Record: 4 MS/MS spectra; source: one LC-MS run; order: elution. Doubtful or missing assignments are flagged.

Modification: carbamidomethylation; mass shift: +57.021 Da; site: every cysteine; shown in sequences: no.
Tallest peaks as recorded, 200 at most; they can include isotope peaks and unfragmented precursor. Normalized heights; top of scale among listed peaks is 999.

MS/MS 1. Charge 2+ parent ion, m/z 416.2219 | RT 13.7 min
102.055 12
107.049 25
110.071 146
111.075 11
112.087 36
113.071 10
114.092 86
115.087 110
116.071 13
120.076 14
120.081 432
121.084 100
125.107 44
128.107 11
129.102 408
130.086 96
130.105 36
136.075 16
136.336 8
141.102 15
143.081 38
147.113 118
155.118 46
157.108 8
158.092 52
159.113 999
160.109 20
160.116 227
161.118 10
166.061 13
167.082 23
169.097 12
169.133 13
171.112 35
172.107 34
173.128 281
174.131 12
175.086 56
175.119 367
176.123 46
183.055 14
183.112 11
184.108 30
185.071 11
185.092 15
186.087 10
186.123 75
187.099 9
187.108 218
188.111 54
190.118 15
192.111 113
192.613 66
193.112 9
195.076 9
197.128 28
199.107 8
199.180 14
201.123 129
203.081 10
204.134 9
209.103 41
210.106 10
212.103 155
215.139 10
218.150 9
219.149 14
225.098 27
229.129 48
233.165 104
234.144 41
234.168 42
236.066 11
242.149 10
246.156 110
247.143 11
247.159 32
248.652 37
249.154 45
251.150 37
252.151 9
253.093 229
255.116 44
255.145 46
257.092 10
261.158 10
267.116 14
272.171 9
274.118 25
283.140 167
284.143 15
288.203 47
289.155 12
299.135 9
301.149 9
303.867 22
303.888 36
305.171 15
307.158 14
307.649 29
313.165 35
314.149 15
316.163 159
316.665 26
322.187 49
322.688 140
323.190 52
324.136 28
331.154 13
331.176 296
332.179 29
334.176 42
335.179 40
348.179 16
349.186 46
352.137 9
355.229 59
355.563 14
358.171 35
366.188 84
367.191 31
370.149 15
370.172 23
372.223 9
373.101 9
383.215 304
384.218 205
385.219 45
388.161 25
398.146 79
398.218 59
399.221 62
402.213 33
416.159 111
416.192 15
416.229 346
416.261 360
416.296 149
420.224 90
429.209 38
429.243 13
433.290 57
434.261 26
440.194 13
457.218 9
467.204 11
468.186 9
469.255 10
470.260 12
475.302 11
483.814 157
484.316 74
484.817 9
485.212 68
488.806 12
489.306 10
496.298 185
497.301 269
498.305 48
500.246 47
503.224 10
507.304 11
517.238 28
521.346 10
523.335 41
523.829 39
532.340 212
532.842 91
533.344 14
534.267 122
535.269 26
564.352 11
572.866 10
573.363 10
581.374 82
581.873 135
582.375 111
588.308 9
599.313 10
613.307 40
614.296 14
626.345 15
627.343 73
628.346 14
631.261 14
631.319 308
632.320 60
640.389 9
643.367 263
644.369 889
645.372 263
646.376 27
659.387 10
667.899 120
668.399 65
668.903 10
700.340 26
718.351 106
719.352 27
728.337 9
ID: LSPNAW[Oxidation]K
Est. probability: 40%
Also possible: none in contention
Ions assigned: 129.102 y1-H2O, 130.086 y1-NH3, 130.105 y1-H2O M+1, 147.113 y1, 173.128 a2, 174.131 a2 M+1, 183.112 b2-H2O, 201.123 b2, 307.649 y5-NH3++, 316.163 y5++, 316.665 y5++ M+1, 331.176 y2-H2O, 332.179 y2-H2O M+1, 349.186 y2, 402.213 y3-H2O, 420.224 y3, 517.238 y4-NH3, 534.267 y4, 535.269 y4 M+1, 614.296 y5-NH3, 631.319 y5, 632.320 y5 M+1, 700.340 y6-H2O, 718.351 y6, 719.352 y6 M+1

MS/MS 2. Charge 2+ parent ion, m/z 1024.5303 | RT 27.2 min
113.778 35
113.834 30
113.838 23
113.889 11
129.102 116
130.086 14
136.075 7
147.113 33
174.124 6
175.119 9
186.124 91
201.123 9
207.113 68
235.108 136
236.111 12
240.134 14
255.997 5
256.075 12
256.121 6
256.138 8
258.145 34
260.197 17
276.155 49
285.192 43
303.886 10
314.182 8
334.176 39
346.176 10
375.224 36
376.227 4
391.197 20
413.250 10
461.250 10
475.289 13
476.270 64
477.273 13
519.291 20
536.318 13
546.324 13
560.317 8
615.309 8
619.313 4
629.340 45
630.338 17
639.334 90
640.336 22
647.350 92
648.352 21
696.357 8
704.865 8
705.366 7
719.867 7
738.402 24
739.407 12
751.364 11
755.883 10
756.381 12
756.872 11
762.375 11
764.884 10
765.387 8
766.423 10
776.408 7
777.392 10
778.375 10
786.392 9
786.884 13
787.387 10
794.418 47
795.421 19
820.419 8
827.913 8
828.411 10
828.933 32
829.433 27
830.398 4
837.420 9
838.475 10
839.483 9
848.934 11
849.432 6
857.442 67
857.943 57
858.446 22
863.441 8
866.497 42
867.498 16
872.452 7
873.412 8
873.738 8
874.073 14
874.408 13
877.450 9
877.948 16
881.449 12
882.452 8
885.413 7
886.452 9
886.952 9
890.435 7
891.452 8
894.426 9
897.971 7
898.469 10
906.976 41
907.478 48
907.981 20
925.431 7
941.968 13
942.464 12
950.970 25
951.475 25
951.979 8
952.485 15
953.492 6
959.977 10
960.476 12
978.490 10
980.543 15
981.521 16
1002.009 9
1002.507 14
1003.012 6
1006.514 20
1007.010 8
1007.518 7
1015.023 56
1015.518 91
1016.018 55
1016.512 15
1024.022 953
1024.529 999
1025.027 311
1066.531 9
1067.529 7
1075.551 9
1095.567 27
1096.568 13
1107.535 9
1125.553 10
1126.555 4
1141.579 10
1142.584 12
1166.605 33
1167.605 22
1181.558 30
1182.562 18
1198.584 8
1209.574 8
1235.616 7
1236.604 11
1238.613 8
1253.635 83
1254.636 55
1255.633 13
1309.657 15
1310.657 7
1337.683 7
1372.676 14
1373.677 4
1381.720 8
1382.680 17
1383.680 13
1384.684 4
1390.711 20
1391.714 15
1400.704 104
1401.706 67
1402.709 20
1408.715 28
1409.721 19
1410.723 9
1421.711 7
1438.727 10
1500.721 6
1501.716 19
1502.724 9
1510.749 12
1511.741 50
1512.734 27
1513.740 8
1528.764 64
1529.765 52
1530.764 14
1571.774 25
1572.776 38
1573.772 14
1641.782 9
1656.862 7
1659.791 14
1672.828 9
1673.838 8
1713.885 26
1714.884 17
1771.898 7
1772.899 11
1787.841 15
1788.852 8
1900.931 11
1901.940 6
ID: SFVGKQFSANDKVYTVEK isolated at M+1
Est. probability: 99%
Also possible: none in contention
Order not shown by the fragments: S1-F2
Ions assigned: 129.102 y1-H2O, 130.086 y1-NH3, 136.075 imm(Y), 147.113 y1, 186.124 GK internal, 201.123 TV internal, 207.113 a2, 235.108 b2, 236.111 b2 M+1, 258.145 y2-H2O, 276.155 y2, 285.192 VGK internal, 314.182 GKQ internal, 334.176 b3, 375.224 y3, 376.227 y3 M+1, 391.197 b4, 413.250 VGKQ internal, 461.250 GKQF internal, 476.270 y4, 477.273 y4 M+1, 519.291 b5, 629.340 b6-H2O, 630.338 b6-H2O M+1, 639.334 y5, 640.336 y5 M+1, 647.350 b6, 648.352 b6 M+1, 696.357 b13-NH3++, 704.865 b13++, 705.366 b13++ M+1, 738.402 y6, 739.407 y6 M+1, 755.883 y13-H2O++, 756.381 y13-H2O++ M+1, 764.884 y13++, 765.387 y13++ M+1, 766.423 a7, 776.408 b7-H2O, 777.392 b7-NH3, 786.392 b14++, 794.418 b7, 795.421 b7 M+1, 820.419 y14-NH3++, 827.913 b15-H2O++, 828.411 b15-NH3++, 828.933 y14++, 829.433 y14++ M+1, 848.934 y15-NH3++, 849.432 y15-NH3++ M+1, 857.442 y15++, 857.943 y15++ M+1, 858.446 y15++ M+2, 863.441 b8-H2O, 866.497 y7, 867.498 y7 M+1, 877.450 b16-H2O++, 877.948 b16-NH3++, 881.449 b8, 882.452 b8 M+1, 886.452 b16++, 886.952 b16++ M+1, 897.971 y16-H2O++, 898.469 y16-NH3++, 906.976 y16++, 907.478 y16++ M+1, 907.981 y16++ M+2, 941.968 b17-H2O++, 942.464 b17-H2O++ M+1, 950.970 b17++, 951.475 b17++ M+1, 951.979 b17++ M+2, 952.485 b17++ M+3, 981.521 y8, 1015.023 precursor-H2O++, 1015.518 precursor-NH3++, 1016.018 precursor-NH3++ M+1, 1016.512 precursor-NH3++ M+2, 1024.022 precursor++, 1024.529 precursor++ M+1, 1025.027 precursor++ M+2, 1066.531 b10, 1067.529 b10 M+1, 1095.567 y9, 1096.568 y9 M+1, 1166.605 y10, 1167.605 y10 M+1, 1181.558 b11, 1182.562 b11 M+1, 1235.616 y11-H2O, 1236.604 y11-NH3, 1253.635 y11, 1254.636 y11 M+1, 1255.633 y11 M+2, 1309.657 b12, 1310.657 b12 M+1, 1390.711 b13-H2O, 1391.714 b13-H2O M+1, 1400.704 y12, 1401.706 y12 M+1, 1402.709 y12 M+2, 1408.715 b13, 1409.721 b13 M+1, 1410.723 b13 M+2, 1510.749 y13-H2O, 1511.741 y13-NH3, 1512.734 y13-NH3 M+1, 1513.740 y13-NH3 M+2, 1528.764 y13, 1529.765 y13 M+1, 1530.764 y13 M+2, 1571.774 b14, 1572.776 b14 M+1, 1573.772 b14 M+2, 1656.862 y14, 1672.828 b15, 1673.838 b15 M+1, 1713.885 y15, 1714.884 y15 M+1, 1771.898 b16, 1772.899 b16 M+1, 1900.931 b17, 1901.940 b17 M+1

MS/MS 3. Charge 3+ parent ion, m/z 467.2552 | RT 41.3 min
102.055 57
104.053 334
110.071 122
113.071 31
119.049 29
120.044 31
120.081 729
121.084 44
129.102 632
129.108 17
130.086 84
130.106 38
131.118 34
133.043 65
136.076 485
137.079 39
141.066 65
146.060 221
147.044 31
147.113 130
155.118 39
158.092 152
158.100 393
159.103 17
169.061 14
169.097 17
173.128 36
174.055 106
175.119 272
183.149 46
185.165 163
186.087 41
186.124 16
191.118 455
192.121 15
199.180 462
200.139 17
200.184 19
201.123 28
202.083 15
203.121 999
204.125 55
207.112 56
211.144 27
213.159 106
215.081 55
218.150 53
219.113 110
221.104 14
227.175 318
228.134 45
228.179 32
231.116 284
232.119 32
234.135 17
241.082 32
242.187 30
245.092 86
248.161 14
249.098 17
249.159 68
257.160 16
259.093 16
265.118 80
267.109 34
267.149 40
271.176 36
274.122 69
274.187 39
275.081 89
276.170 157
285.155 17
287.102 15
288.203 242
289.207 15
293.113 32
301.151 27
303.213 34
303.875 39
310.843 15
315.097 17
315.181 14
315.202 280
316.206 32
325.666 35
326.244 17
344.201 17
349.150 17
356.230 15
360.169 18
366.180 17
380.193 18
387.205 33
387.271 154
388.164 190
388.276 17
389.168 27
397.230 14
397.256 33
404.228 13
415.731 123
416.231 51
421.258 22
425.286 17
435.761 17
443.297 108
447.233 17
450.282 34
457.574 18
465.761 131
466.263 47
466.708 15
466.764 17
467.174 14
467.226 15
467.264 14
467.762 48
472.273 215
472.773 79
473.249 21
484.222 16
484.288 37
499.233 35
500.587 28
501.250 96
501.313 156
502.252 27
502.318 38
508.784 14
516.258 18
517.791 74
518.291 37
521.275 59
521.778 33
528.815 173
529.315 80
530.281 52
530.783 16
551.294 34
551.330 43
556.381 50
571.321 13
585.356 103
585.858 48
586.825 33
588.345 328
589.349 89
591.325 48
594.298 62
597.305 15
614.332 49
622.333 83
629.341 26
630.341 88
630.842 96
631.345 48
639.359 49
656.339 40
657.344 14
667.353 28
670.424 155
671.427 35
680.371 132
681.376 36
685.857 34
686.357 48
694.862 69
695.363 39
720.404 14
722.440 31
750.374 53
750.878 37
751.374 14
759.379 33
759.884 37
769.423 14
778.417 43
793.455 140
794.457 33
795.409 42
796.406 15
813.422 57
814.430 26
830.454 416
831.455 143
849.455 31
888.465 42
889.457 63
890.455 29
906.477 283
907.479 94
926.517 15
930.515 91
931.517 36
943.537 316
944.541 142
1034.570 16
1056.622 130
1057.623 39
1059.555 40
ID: AFFKGAW[Trp->Kynurenin]SNVLR
Est. probability: 90%
Also possible: none in contention
Order not shown by the fragments: A1-F2
Ions assigned: 120.081 imm(F), 121.084 imm(F) M+1, 158.092 y1-NH3, 175.119 y1, 191.118 a2, 192.121 a2 M+1, 219.113 b2, 257.160 KGA internal, 267.149 b5-H2O++, 271.176 y2-NH3, 288.203 y2, 289.207 y2 M+1, 301.151 SNV internal, 349.150 AW[Trp->Kynurenin]S internal, 366.180 b3, 387.271 y3, 388.276 y3 M+1, 404.228 FKGA internal, 447.233 KGAW[Trp->Kynurenin] internal, 484.288 y4-NH3, 501.313 y4, 502.318 y4 M+1, 508.784 y9-H2O++, 517.791 y9++, 518.291 y9++ M+1, 551.294 b5, 571.321 y5-NH3, 588.345 y5, 589.349 y5 M+1, 591.325 y10++, 622.333 b6, 656.339 y11-NH3++, 778.417 y6, 849.455 y7, 888.465 y8-H2O, 889.457 y8-NH3, 890.455 y8-NH3 M+1, 906.477 y8, 907.479 y8 M+1, 1034.570 y9

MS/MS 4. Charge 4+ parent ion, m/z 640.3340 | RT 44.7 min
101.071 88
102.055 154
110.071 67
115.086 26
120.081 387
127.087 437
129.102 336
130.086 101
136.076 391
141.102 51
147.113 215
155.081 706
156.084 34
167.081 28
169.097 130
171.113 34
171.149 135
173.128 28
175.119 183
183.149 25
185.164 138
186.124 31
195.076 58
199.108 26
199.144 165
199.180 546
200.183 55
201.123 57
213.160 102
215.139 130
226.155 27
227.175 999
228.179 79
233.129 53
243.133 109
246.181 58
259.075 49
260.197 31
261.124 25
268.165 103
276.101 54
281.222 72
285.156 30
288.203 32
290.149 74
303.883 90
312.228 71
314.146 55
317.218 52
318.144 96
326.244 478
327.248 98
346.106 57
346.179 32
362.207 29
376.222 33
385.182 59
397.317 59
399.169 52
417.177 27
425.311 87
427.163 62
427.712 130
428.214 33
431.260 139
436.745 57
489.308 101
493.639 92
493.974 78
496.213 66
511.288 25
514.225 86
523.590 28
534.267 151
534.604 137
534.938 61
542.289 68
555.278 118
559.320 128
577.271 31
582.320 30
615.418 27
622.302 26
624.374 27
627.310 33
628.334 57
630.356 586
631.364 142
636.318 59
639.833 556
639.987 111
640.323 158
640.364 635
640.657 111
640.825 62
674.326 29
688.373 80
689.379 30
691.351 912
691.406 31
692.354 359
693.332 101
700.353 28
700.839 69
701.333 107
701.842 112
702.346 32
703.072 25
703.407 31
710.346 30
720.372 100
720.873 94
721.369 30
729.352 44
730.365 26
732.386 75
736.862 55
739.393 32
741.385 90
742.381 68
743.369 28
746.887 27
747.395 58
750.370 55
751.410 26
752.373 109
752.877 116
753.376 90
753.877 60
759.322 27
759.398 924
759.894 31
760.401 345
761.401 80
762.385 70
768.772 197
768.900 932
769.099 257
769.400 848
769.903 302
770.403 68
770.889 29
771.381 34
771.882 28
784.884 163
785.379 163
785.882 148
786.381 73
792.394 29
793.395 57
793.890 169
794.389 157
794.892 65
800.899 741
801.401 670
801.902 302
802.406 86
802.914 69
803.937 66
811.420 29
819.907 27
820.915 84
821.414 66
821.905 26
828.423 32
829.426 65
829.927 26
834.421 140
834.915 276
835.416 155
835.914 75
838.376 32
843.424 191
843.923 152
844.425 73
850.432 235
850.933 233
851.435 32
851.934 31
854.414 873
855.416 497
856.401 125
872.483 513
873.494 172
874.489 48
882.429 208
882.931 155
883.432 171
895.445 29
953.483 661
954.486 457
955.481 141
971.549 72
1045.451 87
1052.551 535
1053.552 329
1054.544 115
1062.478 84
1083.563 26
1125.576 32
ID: QM[Oxidation]SVKEDLDKVEPAVIEAQNAVK isolated at M+1
Est. probability: 99%
Also possible: none in contention
Order not shown by the fragments: Q1-M2, S3-D9, K10-A14
Ions assigned: 101.071 a1, 102.055 imm(E), 129.102 y1-H2O, 130.086 y1-NH3, 147.113 y1, 246.181 y2, 259.075 b2-NH3, 268.165 PAV internal, 276.101 b2, 285.156 NAV internal, 314.146 AQN internal, 317.218 y3, 346.106 b3-NH3, 385.182 AQNA internal, 431.260 y4, 436.745 y8++, 542.289 y5-NH3, 559.320 y5, 630.356 y6, 631.364 y6 M+1, 636.318 b11-H2O++, 700.839 b12-H2O++, 701.333 b6-H2O, 741.385 y7-H2O, 759.398 y7, 760.401 y7 M+1, 761.401 y7 M+2, 771.381 b21+++, 784.884 b14-H2O++, 785.379 b14-H2O++ M+1, 785.882 b14-H2O++ M+2, 786.381 b14-H2O++ M+3, 793.890 b14++, 794.389 b14++ M+1, 794.892 b14++ M+2, 834.421 b15-H2O++, 834.915 b15-NH3++, 835.416 b15-NH3++ M+1, 835.914 b15-NH3++ M+2, 843.424 b15++, 843.923 b15++ M+1, 844.425 b15++ M+2, 872.483 y8, 873.494 y8 M+1, 971.549 y9, 1045.451 b9-NH3, 1062.478 b9

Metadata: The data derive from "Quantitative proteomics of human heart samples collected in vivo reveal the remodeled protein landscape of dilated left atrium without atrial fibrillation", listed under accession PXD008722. The sample derives from Homo sapiens. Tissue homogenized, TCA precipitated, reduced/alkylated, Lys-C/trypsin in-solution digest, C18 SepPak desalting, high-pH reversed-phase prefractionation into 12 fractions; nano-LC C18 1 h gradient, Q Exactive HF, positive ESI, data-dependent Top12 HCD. Recorded for this sample: material: right atrium biopsy; clinical group: mitral valve regurgitation; fraction: 7. enzyme=trypsin. Fragmentation: HCD.